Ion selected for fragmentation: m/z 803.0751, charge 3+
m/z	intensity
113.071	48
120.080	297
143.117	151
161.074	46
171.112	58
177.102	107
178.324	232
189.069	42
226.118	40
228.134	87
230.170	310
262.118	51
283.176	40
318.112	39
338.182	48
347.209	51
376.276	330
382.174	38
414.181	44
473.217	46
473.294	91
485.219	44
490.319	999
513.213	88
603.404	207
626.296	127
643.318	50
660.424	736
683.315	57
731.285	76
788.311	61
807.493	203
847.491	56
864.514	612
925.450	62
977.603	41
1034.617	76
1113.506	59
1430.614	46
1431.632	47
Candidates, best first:
1) GIGMGNIGPAGMGMEGIGFGINK(tmt)	0.99
PTMs: a TMT 6/10/11-plex tag on K23
Chemical formula: C101[13C]4H172N27[15N]O30S3
Precursor error: -1.1 ppm
Bond coverage: 13 of 22
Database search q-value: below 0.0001
Protein match: Heterogeneous nuclear ribonucleoprotein M (HNRNPM, P52272)
Residues: 323-345
Species: Homo sapiens
Observed mass: 2406.203 Da
Peaks accounted for: 120.080 = imm F, 143.117 = a(2), 161.074 = int. GM-28, 171.112 = b(2), 189.069 = int. GM, 226.118 = int. GPA, 228.134 = b(3), 230.170 = cleaved tag, 262.118 = int. GFG, 318.112 = int. GME, 376.276 = y(1), 414.181 = int. PAGMG, 473.294 = y(2)-17, 490.319 = y(2), 513.213 = b(6)-17, 603.404 = y(3), 626.296 = b(7)-17, 643.318 = b(7), 660.424 = y(4), 683.315 = b(8)-17, 807.493 = y(5), 847.491 = y(6)-17, 864.514 = y(6), 925.450 = b(11), 977.603 = y(7), 1034.617 = y(8), 1113.506 = b(13), 1430.614 = b(16)

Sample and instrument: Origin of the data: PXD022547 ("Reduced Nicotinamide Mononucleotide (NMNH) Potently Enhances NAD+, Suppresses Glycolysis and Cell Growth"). Sample origin: Homo sapiens. Recorded for this sample: material: cultured cells. Proteins were proteolysed with trypsin. The instrument in this experiment was Orbitrap Fusion Lumos; ions were fragmented by HCD.